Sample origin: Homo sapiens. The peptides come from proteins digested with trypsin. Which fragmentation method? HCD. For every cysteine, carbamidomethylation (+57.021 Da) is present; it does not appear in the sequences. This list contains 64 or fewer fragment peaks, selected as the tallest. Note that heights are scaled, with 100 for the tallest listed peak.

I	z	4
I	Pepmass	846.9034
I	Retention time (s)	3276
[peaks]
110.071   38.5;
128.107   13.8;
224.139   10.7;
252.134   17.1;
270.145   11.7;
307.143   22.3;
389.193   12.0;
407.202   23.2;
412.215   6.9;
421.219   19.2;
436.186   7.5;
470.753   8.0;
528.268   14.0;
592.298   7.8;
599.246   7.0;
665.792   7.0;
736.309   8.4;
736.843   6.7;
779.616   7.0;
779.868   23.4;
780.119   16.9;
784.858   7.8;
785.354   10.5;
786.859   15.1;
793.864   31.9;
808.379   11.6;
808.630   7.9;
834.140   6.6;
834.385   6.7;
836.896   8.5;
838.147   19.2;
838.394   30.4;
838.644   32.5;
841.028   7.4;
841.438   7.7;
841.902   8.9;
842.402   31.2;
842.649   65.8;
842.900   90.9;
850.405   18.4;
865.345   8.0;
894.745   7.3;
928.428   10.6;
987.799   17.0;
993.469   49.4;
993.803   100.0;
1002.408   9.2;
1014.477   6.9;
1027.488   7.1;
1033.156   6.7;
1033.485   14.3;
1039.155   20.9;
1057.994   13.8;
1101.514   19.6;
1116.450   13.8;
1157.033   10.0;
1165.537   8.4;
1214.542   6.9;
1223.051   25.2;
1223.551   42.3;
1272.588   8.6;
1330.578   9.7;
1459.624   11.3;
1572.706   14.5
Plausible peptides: {"[+42.0106]-LNHPVTHVDQSSDNIIIETLNHEHYECK": "almost certain"}
Taxon: Homo sapiens | Precursor neutral mass: 3383.584 Da | Stretches of unproven order: L1-N2, P4-H7, T19-L20, C27-K28
Identified fragments:
993.803 y25^3+ M+1
842.900 precursor-NH3^4+ M+1
842.649 precursor-NH3^4+
993.469 y25^3+
1223.551 y20^2+ M+1
110.071 immonium H
793.864 b14^2+
842.402 precursor-H2O^4+
1223.051 y20^2+
779.868 y26^4+ M+1
407.202 b3
307.143 y2
1039.155 y26^3+
1101.514 y18^2+
421.219 b7^2+
850.405 b15^2+
252.134 b2-H2O
780.119 y26^4+ M+2
786.859 y12^2+
1572.706 y12
528.268 b9^2+
1116.450 y8
1057.994 y17^2+
128.107 a1
389.193 b3-H2O
270.145 b2
1459.624 y11
785.354 b14-NH3^2+
1157.033 y19-NH3^2+
1330.578 y10
1002.408 y7
1272.588 y21^2+
1165.537 y19^2+
736.309 y5
865.345 y6
470.753 b8^2+
592.298 b10^2+
784.858 b14-H2O^2+
841.438 b7
436.186 y3
779.616 y26^4+
599.246 y4
665.792 y10^2+
1214.542 y20-NH3^2+
1014.477 y16^2+
412.215 b7-H2O^2+
736.843 b13^2+